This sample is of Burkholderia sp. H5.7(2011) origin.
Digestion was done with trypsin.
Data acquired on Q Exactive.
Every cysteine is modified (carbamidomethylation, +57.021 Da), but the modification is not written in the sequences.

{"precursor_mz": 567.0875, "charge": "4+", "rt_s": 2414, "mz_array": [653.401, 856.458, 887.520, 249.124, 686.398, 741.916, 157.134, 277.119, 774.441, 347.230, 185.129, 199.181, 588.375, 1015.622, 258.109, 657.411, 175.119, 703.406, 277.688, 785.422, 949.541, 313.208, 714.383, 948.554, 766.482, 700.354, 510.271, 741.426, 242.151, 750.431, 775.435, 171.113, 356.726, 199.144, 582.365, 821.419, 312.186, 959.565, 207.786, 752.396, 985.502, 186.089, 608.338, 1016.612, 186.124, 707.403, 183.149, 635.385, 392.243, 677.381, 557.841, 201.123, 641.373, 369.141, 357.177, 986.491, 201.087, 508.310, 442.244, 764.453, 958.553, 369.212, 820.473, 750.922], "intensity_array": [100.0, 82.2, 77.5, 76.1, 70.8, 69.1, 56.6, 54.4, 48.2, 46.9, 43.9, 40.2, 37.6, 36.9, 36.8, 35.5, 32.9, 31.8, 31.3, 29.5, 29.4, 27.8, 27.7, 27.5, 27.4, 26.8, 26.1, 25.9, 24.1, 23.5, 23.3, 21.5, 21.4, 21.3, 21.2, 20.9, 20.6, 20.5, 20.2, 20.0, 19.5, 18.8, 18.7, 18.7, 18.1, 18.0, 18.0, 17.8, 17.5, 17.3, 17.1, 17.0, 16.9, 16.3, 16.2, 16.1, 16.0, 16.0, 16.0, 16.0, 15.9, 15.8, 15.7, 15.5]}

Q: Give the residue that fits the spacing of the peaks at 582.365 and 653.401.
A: Delta = 71.036; match: alanine (A) (residue mass 71.037).

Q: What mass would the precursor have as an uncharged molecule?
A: M = (m/z − 1.00728) × 4 = 2264.321 Da.

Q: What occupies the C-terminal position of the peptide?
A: Lysine (K).

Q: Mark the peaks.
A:
y3 +TVK: 347.230
y6 +GAI: 588.375
y7 +D: 703.406
y8 +A: 774.441
y9 +L: 887.520
y10 +K: 1015.622
y10(2+): 508.310
y11(2+) +V: 557.841
y14(2+) +GAE: 686.398
y15(2+) +Q: 750.431
b6: 582.365
b7 +A: 653.401
b8 +L: 766.482
y14-H2O(2+): 677.381
y15-H2O(2+): 741.426
y15-NH3(2+): 741.916
b7-H2O: 635.385
internal-GAI: 242.151
internal-GAE: 258.109
internal-GAEV: 357.177
internal-SPIA: 369.212

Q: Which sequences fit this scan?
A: {"VGKSPIALQGAEVKLADGAITVK": "99%"}

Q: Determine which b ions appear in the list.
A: b6, b7 and b8.

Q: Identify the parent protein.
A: Large ribosomal subunit protein uL6 (rplF, A0AA88Z7M0, Burkholderia cepacia), residues 4 to 26 (shared; other genes: 1).

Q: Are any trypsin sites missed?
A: Uncut after K3 and K14; total 2.

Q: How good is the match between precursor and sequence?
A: Calculated m/z 567.0849 implies an error of +4.6 ppm.